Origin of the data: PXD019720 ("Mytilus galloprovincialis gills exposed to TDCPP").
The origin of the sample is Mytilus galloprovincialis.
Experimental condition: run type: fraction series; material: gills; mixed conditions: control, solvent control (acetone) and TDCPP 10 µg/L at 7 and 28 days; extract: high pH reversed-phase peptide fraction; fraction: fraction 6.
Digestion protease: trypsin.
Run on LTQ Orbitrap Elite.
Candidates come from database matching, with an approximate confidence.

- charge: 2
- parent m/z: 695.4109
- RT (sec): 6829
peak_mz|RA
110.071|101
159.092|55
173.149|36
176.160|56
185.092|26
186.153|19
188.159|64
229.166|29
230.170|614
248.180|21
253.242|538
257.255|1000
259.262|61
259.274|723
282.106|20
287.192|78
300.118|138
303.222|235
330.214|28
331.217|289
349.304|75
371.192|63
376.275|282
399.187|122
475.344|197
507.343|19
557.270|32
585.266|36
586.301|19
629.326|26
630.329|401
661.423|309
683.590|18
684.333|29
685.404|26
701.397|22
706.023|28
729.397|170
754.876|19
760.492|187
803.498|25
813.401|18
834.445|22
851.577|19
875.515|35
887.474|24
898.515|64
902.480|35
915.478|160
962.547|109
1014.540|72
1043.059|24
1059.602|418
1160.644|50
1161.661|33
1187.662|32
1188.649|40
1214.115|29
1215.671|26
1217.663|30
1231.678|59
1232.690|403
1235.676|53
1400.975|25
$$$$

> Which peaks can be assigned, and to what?
  376.28 y1
  475.34 y2
  661.42 y3
  760.49 y4
  875.52 y5
  962.55 y6
  1059.60 y7
  331.22 b1
  630.33 b4
  729.40 b5
  915.48 b6
  1014.54 b7
  303.22 a1
  282.11 internal PSD-H2O
  300.12 internal PSD
  399.19 internal PSDV
  585.27 internal PSDVW
  684.33 internal PSDVWV
  159.09 immonium W
  230.17 intact tag

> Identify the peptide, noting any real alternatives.
#1 [TMT6plex]-TPSDVWVK[TMT6plex] | 0.99

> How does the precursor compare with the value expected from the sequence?
The theoretical value, m/z 695.4107, yields a relative error of +0.2 ppm.

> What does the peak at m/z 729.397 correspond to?
The peak at m/z 729.397 is b5: the first 5 residues (TPSDV), charge 1+.